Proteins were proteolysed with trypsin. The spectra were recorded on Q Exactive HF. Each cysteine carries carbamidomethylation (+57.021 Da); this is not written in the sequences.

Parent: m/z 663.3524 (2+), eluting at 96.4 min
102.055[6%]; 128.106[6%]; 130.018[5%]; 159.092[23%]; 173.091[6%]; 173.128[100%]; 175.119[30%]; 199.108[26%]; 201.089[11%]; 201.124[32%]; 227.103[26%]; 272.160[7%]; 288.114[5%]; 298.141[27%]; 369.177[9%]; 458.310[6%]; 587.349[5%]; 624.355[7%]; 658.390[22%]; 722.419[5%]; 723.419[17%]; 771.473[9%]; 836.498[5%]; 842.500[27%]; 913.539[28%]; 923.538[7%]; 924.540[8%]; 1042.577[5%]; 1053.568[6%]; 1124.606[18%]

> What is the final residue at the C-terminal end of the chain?
R (arginine).

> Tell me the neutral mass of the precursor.
Subtract 1.00728 from the m/z and multiply the result by 2: 1324.690 Da.

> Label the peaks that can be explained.
175.119 y1 +R | 458.310 y4 +IVA | 587.349 y5 +E | 658.390 y6 +A | 771.473 y7 +L | 842.500 y8 +A | 913.539 y9 +A | 1042.577 y10 +E | 298.141 internal PEA | 369.177 internal PEAA | 102.055 imm. E

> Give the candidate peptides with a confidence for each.
ADPEAALAEIVAR
Confidence in the match: 90%

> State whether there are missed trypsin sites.
None.

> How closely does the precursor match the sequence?
From the calculated m/z, 663.3566, an error of -6.4 ppm follows.

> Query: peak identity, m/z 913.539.
The ion y9 gives the peak at m/z 913.539; it corresponds to the last 9 residues (AALAEIVAR), charge 1+.